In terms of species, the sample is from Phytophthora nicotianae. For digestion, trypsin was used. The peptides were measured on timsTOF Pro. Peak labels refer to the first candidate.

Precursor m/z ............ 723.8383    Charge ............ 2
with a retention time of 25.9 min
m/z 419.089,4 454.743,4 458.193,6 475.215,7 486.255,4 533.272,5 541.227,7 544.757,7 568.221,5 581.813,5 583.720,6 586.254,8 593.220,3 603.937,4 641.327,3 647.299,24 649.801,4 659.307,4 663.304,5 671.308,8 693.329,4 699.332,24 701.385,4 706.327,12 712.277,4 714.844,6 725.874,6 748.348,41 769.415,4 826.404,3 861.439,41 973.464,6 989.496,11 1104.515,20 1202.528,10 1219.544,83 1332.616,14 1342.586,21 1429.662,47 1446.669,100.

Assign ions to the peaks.
y5 647.30, y6 +T 748.35, y7 +L 861.44, y8 +Q 989.50, y9 +D 1104.52, y10 +D 1219.54, y11 +L 1332.62, b4 458.19, b5 +Q 586.25, b6 +L 699.33, y10-NH3 1202.53, precursor-H2O²⁺ 714.84, precursor 1446.67

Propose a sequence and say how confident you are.
  NLDDQLTDDELR | confident

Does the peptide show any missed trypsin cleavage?
No, none.

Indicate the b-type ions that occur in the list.
b4, b5 and b6.

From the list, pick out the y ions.
y5, y6, y7, y8, y9, y10 and y11.